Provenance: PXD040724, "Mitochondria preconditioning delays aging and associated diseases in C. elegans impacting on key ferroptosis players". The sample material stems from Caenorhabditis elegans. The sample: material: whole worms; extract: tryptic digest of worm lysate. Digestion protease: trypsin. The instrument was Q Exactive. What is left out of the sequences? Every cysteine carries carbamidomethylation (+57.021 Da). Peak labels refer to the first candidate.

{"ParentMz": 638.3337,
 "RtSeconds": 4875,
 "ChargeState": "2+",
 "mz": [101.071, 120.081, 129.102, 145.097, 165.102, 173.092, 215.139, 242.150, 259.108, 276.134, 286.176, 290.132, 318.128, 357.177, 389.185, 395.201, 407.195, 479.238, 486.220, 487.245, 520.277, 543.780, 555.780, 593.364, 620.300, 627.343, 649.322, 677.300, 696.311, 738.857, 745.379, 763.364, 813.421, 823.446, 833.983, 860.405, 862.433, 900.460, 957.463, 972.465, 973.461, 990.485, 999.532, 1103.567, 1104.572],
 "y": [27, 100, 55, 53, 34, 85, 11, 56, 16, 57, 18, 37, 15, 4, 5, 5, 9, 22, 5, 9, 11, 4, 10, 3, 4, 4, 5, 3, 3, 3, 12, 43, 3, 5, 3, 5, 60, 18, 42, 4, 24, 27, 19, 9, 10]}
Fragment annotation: 407.195 y3+; 520.277 y4+; 649.322 y5+; 763.364 y6+; 862.433 y7+; 990.485 y8+; 1103.567 y9+; 173.092 b2+; 286.176 b3+; 627.343 b6+; 129.102 y1-H2O+; 389.185 y3-H2O+; 973.461 y8-NH3+; 543.780 y9-NH3++; 145.097 a2+; 357.177 internal NEL; 486.220 internal NELE; 101.071 imm(Q); 1104.572 y9+ M+1
Candidates, best first:
  TALQVNELEMK (99%)
Modifications: none; Formula: C54H94N14O19S; Calculated monoisotopic mass: 1274.6540 Da; Error: -0.9 ppm; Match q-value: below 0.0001; Source protein: Fatty acid synthase (fasn-1, P91871); Residues: 2291-2301; Organism: Caenorhabditis elegans; Measured neutral mass: 1274.653 Da